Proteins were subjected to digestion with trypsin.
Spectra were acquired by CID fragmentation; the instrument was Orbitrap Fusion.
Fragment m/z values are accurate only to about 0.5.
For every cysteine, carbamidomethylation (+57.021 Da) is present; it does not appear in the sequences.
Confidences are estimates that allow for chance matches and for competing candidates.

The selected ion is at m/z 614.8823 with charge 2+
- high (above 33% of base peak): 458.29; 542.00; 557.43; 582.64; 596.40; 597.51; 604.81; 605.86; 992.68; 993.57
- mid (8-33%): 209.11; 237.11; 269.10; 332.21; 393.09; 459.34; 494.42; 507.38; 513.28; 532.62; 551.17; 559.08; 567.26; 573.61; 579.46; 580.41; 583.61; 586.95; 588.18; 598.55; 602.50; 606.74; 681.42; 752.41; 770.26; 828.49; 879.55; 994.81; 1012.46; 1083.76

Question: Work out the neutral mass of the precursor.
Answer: 1227.750 Da [(m/z − 1.00728) × 2].

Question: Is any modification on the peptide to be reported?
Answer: No, there is none to report.

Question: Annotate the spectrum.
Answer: 459.34 = y(4), 879.55 = y(7) +YKE, 992.68 = y(8) +I, 237.11 = b(2) +HV, 513.28 = b(4) +IY, 542.00 = b(9)(2+), 332.21 = b(3)-H2O, 752.41 = b(6)-H2O, 209.11 = a(2), 605.86 = parent-H2O(2+), 993.57 = y(8)+i

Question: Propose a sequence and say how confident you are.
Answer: HVIYKEAKIK, probability 99%

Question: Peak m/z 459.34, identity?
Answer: The peak at m/z 459.34 comes from y(4), that is, the last 4 residues (AKIK), charge 1+.